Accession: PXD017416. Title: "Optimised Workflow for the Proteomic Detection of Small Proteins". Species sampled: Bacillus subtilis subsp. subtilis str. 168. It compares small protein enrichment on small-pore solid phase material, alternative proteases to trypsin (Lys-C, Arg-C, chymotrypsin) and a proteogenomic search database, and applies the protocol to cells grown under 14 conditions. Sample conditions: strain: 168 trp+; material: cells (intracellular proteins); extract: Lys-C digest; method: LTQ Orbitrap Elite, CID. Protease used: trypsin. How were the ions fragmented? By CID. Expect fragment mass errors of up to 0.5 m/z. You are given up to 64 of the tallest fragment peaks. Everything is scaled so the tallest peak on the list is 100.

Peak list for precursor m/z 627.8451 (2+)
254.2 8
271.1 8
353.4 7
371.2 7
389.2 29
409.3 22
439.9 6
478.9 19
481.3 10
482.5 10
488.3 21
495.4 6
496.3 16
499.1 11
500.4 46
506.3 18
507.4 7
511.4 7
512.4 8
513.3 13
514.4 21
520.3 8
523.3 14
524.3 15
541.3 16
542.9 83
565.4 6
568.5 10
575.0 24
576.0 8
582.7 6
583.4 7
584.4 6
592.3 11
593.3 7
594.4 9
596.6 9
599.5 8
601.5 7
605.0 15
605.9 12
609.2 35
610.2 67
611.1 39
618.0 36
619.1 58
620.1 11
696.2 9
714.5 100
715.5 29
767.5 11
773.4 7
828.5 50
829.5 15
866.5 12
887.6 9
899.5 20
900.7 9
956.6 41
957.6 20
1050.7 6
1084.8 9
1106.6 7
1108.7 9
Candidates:
#1 GLGAGANPEVGK(cam)K: moderate, 70%
Peak identities: y3+ +GK(cam)K at 389.2; y4+ +V at 488.3; y6+ +PE at 714.5; y7+ +N at 828.5; y8+ +A at 899.5; y9+ +G at 956.6; y9++ at 478.9; y10++ +A at 514.4; y11++ +G at 542.9; b7+ at 541.3; b9+ +PE at 767.5; b10+ +V at 866.5; b12+ +GK(cam) at 1108.7; y3-H2O+ at 371.2; b6-H2O+ at 409.3; b7-H2O+ at 523.3; b7-NH3+ at 524.3; a4+ at 271.1; a7+ at 513.3; precursor-H2O++ at 619.1; y6+ isotope at 715.5; y7+ isotope at 829.5; y8+ isotope at 900.7; y9+ isotope at 957.6